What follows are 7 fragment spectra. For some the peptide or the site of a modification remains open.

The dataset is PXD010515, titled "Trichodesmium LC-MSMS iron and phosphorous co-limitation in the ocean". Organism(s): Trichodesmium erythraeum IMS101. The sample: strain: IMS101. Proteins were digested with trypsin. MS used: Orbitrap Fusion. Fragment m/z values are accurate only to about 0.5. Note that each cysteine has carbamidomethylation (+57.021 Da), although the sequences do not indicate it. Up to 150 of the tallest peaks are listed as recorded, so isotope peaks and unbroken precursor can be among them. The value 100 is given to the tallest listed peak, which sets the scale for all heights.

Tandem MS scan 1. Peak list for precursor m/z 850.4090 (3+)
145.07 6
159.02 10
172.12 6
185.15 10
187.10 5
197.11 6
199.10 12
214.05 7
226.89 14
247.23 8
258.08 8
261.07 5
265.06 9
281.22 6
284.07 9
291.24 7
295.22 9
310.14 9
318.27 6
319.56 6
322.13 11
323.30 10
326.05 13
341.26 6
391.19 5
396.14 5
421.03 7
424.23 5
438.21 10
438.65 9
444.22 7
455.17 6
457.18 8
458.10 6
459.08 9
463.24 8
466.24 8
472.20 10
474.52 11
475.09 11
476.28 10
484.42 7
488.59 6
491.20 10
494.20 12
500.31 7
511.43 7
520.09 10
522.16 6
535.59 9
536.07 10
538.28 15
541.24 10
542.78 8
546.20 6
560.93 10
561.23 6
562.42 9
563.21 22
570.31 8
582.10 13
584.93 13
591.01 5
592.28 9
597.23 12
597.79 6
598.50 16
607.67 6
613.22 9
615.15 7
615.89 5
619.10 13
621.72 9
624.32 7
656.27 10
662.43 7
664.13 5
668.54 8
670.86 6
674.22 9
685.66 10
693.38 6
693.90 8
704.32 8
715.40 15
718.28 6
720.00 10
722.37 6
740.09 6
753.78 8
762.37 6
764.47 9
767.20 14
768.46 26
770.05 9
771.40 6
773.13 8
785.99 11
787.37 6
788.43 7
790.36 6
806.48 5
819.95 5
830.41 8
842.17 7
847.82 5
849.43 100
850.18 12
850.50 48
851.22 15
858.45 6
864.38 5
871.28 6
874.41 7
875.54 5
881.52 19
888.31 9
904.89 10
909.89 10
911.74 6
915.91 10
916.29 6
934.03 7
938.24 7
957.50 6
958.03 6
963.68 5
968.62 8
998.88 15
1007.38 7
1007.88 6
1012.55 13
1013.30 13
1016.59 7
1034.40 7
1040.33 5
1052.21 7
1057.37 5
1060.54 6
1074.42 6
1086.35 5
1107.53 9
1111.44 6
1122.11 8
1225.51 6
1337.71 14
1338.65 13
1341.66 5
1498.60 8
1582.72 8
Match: no reliable match
Observed mass: 2548.205 Da

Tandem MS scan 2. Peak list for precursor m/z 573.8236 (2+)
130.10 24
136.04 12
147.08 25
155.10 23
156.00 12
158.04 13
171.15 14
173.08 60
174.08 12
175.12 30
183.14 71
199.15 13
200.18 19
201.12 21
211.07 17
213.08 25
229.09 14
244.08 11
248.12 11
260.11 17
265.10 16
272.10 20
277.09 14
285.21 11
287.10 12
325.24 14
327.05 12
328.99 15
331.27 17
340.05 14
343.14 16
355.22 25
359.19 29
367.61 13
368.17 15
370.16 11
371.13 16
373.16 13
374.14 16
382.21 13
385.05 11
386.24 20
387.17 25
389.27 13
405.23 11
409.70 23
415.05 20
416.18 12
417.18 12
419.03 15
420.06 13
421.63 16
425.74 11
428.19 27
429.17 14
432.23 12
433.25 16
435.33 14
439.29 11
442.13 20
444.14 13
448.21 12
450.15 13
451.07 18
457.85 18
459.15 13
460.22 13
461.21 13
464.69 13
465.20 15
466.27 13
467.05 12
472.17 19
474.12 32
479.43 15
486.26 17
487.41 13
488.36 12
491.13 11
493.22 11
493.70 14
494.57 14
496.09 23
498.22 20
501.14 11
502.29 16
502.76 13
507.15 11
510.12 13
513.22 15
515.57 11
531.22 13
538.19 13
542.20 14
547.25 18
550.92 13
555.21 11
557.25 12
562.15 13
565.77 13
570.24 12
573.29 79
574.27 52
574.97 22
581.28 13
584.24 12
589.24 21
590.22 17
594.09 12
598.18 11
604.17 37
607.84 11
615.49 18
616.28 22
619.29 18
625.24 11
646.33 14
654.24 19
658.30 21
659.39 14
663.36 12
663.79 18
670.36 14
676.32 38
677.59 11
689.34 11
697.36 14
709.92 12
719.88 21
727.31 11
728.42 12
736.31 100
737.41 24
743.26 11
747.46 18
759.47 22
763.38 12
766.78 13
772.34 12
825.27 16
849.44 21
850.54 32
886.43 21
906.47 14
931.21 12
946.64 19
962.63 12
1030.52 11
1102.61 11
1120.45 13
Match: AEPLYLEALK
Chance of being right: 90%
Also possible: none in contention
Mass error: -0.5 ppm; Observed mass: 1145.633 Da
Peak labels:
y6 736.31
b2-H2O 183.14
a2 173.08
y8++ 474.12
y1 147.08
y6 isotope 737.41
b2 201.12
y7 849.44
y8 946.64
y2 260.11
y3 331.27
y4 460.22
immonium Y 136.04

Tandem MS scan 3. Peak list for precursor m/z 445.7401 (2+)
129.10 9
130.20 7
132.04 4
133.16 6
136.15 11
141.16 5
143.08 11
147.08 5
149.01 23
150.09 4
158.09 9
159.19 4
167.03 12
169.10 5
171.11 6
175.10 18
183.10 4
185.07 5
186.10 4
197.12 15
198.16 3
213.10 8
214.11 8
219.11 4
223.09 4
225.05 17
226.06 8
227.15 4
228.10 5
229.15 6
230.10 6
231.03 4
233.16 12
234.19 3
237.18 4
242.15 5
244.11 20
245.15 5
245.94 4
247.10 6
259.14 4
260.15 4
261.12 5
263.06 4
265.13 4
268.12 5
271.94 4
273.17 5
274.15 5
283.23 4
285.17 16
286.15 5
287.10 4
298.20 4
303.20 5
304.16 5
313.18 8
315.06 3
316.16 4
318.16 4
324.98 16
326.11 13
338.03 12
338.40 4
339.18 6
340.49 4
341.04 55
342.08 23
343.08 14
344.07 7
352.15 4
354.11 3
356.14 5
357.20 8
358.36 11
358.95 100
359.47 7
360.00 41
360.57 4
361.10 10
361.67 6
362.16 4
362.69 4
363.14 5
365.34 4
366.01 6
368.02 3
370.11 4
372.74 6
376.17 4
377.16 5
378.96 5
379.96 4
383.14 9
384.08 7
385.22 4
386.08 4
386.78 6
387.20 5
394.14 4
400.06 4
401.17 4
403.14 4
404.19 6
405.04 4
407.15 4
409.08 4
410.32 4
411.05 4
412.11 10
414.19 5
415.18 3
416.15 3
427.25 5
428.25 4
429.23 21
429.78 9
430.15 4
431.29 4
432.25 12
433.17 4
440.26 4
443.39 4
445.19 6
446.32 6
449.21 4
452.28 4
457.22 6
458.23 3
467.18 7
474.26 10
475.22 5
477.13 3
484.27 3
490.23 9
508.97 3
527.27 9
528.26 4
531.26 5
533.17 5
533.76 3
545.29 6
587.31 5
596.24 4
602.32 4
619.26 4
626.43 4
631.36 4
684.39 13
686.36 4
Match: no confident match
Observed mass: 889.466 Da

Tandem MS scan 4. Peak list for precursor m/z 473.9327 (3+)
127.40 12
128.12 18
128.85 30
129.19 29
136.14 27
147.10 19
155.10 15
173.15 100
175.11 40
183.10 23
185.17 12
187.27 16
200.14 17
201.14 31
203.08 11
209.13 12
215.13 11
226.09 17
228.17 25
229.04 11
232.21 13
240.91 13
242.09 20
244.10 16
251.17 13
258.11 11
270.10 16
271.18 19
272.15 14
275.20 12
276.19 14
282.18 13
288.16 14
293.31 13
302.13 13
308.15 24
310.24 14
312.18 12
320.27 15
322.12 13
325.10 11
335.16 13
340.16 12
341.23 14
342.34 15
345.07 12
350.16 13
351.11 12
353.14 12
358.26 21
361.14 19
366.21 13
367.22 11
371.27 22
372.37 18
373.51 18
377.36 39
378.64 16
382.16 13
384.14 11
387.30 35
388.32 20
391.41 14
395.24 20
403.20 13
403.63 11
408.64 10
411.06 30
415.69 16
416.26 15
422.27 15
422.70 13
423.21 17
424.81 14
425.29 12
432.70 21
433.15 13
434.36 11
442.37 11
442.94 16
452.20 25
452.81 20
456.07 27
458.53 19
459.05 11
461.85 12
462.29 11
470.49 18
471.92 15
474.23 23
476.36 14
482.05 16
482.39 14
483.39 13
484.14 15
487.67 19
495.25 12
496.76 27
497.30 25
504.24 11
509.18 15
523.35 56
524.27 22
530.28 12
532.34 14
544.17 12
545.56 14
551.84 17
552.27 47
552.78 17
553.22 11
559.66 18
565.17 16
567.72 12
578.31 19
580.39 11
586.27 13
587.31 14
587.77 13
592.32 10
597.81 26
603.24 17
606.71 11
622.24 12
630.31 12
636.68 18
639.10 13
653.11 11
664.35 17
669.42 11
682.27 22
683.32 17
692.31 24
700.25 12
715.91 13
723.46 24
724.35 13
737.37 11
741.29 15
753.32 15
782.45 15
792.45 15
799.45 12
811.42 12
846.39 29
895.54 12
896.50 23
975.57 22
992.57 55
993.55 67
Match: no peptide assigned
Observed mass: 1418.776 Da

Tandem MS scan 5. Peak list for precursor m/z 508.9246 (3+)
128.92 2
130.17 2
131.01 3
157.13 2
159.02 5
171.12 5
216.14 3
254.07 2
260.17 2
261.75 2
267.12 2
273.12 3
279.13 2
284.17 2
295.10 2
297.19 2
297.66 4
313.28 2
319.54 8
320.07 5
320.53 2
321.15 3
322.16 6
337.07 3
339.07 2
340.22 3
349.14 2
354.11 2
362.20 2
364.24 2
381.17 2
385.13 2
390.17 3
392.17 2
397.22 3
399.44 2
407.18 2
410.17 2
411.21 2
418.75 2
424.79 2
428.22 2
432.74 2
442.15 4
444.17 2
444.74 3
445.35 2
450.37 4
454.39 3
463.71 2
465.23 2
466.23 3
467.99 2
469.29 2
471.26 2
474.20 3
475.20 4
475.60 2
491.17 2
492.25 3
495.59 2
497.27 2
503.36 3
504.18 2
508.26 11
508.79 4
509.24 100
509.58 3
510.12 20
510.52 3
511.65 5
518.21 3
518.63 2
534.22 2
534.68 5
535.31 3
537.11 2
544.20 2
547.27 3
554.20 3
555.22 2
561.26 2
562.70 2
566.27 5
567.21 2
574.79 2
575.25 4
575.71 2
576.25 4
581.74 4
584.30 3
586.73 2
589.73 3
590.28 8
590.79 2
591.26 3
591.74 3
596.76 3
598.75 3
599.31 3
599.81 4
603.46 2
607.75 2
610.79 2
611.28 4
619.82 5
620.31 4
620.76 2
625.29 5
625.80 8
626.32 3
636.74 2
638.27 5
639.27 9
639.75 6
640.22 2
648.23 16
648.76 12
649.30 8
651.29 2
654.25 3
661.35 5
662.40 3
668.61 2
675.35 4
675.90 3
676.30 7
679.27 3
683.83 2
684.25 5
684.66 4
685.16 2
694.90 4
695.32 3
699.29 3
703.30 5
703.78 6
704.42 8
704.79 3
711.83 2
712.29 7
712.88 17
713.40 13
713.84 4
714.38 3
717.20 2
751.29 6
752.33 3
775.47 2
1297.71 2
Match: not identified
Observed mass: 1523.752 Da

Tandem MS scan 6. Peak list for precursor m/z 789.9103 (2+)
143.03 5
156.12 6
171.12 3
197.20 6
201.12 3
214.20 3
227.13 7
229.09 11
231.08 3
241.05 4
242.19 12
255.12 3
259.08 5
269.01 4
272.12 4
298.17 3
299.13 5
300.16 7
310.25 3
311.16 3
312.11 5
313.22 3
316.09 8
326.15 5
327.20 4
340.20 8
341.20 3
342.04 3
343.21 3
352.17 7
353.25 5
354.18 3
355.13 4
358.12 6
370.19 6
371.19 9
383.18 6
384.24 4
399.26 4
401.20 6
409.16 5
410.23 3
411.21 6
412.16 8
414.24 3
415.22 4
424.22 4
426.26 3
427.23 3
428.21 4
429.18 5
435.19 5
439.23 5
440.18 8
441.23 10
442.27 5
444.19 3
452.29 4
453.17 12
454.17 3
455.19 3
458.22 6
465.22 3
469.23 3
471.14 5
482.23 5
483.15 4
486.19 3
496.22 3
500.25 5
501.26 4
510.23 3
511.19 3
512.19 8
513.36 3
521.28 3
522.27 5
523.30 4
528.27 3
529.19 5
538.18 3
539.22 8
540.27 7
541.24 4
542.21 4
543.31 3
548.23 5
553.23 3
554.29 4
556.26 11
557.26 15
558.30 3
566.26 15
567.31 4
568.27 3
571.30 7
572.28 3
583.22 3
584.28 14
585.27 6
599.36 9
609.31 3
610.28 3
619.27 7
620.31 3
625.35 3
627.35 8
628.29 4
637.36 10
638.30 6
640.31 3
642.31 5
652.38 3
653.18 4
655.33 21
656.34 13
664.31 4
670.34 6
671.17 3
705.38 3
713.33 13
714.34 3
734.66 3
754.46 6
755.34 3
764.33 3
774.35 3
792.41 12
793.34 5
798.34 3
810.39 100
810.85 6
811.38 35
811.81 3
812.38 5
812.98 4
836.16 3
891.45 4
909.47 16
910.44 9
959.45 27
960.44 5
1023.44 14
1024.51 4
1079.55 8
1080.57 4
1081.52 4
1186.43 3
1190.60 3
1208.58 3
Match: not identified
Observed mass: 1577.806 Da

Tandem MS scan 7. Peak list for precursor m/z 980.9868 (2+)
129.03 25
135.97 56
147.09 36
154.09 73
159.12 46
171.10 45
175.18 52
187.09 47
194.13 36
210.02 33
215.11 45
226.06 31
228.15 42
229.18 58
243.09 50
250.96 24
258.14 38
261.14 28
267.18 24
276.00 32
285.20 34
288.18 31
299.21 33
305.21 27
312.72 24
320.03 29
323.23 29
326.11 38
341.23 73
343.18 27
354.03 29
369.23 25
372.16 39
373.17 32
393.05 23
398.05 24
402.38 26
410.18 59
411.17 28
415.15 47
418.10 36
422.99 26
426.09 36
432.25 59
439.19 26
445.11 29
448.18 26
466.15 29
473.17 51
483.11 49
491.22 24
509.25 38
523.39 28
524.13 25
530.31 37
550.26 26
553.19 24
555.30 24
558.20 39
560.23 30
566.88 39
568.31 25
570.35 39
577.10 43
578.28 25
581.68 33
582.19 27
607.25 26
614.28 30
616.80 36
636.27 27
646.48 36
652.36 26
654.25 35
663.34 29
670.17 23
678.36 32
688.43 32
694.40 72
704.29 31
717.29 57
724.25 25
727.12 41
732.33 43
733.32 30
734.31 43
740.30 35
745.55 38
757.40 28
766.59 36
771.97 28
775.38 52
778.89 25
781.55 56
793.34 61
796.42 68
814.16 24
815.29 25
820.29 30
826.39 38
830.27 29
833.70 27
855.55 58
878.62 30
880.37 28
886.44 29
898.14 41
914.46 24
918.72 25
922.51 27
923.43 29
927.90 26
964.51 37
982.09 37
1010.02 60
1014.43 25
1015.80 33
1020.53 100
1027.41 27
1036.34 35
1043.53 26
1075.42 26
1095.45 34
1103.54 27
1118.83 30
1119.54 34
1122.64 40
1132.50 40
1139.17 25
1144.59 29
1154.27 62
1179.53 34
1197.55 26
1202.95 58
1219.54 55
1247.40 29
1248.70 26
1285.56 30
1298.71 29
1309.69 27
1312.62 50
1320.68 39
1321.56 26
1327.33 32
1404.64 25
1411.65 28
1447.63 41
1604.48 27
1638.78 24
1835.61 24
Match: none found
Observed mass: 1959.959 Da